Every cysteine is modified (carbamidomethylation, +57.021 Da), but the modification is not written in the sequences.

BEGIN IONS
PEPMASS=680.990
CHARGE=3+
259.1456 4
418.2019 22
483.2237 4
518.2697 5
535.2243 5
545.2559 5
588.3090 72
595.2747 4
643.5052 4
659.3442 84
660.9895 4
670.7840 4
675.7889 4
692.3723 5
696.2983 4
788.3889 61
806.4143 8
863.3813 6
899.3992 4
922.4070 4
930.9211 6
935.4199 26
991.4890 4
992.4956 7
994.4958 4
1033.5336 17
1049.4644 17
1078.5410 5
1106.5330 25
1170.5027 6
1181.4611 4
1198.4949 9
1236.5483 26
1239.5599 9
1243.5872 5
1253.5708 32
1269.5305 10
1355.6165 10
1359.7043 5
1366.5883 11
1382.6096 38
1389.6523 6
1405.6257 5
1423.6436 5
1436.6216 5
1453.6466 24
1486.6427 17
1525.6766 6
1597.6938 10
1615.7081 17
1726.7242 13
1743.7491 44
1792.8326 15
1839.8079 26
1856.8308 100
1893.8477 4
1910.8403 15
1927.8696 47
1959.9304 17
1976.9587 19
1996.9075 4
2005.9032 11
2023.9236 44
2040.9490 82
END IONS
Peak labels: 418.20 y3 +QDR | 588.31 y5 +AV | 659.34 y6 +A | 788.39 y7 +E | 935.42 y8 +M[Oxidation] | 1049.46 y9 +N | 1486.64 y12 +HNW | 1743.75 y14 +EQ | 1856.83 y15 +L | 1927.87 y16 +A | 692.37 b6 | 806.41 b7 +N | 992.50 b8 +W | 1106.53 b9 +N | 1253.57 b10 +M[Oxidation] | 1382.61 b11 +E | 1453.65 b12 +A | 1597.69 y13-NH3 | 1726.72 y14-NH3 | 863.38 y14-H2O++ | 1792.83 y15-CH4SO | 1839.81 y15-NH3 | 1910.84 y16-NH3 | 545.26 b9-NH3++ | 1236.55 b10-NH3 | 1389.65 b12-CH4SO | 1436.62 b12-NH3 | 1078.54 a9 | 2040.95 parent
Leading candidate: LALEQHNWNM[Oxidation]EAAVQDR
Confidence in the match: 0.99
Formula: C86H133N27O29S
Calculated mass: 2039.9483 Da
Cleavages seen: 12 of 16
Protein match: FAS-associated factor 2 (Faf2, Q3TDN2)
Protein positions: 34-50
Protein's organism: Mus musculus
Precursor neutral mass: 2039.948 Da

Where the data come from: Sample from Mus musculus. Experimental condition: treatment: proximity-dependent biotinylation of Lima1 interactors; extract: anti-biotin antibody enrichment of biotinylated peptides. Proteins were proteolysed with trypsin. The mass spectrometer used for acquisition was timsTOF Pro. Fragment m/z values are singly charged equivalents where a charge could be assigned, and as recorded otherwise.